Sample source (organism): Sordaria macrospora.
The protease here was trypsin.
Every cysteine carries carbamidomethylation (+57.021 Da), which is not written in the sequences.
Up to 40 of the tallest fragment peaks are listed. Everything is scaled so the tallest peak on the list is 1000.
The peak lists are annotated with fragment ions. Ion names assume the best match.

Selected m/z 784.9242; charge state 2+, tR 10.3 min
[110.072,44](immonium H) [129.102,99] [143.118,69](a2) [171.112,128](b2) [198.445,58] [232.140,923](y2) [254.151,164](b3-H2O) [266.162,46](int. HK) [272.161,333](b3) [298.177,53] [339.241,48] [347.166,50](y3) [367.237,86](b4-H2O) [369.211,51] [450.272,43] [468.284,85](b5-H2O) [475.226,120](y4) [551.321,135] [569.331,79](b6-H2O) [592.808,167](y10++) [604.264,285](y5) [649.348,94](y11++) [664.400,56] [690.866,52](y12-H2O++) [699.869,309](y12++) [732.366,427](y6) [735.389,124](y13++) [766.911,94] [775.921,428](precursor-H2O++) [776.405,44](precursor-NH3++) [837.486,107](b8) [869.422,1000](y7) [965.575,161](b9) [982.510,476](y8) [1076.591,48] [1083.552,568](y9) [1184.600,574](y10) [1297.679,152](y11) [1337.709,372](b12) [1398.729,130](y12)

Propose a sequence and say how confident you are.
VATLTTLHKEQDGR (almost certain)

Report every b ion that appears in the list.
b2, b3, b8, b9 and b12.

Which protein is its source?
M protein repeat protein (SMACR_04017, A0A8S8ZKF5), residues 390 to 403.

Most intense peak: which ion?
At m/z 869.422: y7, corresponding to the last 7 residues (HKEQDGR), charge 1+.

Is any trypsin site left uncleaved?
Missed cleavages: 1; C-terminal to K9.